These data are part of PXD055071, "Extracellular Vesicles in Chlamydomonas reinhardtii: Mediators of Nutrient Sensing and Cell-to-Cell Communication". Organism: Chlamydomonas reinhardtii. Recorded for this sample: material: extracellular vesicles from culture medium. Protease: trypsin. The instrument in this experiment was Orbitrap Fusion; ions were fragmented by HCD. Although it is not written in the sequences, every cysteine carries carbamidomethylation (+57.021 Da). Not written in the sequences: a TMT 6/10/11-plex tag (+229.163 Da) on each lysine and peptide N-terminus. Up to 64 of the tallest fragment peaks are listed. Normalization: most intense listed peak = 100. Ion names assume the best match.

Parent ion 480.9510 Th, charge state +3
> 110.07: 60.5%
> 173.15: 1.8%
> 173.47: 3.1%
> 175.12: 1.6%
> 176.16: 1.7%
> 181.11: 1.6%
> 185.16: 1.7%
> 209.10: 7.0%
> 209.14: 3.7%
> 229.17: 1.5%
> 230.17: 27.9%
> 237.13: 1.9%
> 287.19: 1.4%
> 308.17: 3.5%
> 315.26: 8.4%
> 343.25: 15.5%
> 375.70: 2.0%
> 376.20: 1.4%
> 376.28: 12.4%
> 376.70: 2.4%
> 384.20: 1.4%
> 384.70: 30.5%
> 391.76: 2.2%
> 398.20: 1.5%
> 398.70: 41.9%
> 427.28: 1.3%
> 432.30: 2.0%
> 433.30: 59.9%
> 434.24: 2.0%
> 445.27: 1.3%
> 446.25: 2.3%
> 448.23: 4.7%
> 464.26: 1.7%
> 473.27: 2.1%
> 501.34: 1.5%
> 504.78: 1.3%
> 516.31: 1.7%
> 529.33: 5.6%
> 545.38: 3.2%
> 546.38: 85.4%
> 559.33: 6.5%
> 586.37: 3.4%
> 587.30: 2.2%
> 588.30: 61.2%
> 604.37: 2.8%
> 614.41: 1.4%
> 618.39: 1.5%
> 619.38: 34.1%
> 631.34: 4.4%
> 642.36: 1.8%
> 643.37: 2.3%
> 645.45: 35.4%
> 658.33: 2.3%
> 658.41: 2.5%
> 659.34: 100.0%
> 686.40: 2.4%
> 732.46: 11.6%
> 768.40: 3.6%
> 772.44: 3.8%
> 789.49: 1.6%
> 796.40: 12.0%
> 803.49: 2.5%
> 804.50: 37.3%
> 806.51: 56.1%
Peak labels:
y_1 376.28
y_2 433.30
y_3 546.38
y_4 645.45
y_5++ 391.76
y_6++ 427.28
b_1 287.19
b_2 473.27
b_3 588.30
b_4 659.34
b_5 796.40
b_5++ 398.70
b_6++ 448.23
b_7++ 504.78
a_2 445.27
a_4 631.34
a_5 768.40
internal-AH-CO 181.11
internal-AH 209.10
internal-HV-CO 209.14
internal-HV 237.13
internal-AHV 308.17
imm(H) 110.07
intact tag 230.17
Candidates: {"GWDAHVLGK": "99%"}
Mods: only the fixed ones
Theoretical neutral mass: 1439.8291 Da
Intensity explained: 66%
Neutral mass: 1439.831 Da